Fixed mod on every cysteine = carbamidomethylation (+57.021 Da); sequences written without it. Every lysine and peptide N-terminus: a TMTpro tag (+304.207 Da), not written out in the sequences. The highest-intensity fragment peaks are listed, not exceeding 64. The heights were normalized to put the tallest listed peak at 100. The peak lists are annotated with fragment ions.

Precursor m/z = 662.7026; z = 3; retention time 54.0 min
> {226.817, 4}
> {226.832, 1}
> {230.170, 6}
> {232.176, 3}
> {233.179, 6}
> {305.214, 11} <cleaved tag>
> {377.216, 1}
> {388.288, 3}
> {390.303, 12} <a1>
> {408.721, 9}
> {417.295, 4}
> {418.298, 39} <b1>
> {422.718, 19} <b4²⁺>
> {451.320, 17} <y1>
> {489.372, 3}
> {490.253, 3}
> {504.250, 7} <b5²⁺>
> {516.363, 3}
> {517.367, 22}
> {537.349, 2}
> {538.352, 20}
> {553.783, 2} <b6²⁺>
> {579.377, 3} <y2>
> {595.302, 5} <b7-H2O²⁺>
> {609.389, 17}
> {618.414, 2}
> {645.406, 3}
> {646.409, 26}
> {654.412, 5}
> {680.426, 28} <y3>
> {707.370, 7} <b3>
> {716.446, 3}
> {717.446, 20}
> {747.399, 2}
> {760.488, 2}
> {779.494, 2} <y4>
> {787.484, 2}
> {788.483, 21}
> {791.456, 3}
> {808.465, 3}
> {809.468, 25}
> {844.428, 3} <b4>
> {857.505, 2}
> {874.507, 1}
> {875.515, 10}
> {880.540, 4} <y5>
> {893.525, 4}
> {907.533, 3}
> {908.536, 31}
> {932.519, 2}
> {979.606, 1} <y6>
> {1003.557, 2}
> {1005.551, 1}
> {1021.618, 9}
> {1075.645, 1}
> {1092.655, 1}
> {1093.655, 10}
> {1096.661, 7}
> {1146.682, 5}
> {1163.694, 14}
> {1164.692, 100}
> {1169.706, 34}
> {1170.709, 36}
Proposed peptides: {"ICEHYVTVTQK": 0.99}
Chemical formula: C76[13C]14H146N18[15N]4O25S | Calculated mass: 1985.0901 Da | Mass error: -2.1 ppm | Matched intensity: 24% | Cleavages seen: 9 of 10 | Measured neutral mass: 1985.086 Da | Order not shown by the fragments: C2-E3
Likely co-fragmented peptide: LVEAASK, 2+, precursor 663.42. Ions: b2 (517.367) | y2 (538.352) | y3 (609.389) | b3 (646.409) | b4 (717.446) | b5 (788.483) | y5 (809.468) | b6 (875.515) | y6 (908.536)

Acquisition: Digestion: trypsin. For these measurements the instrument was Orbitrap Fusion Lumos.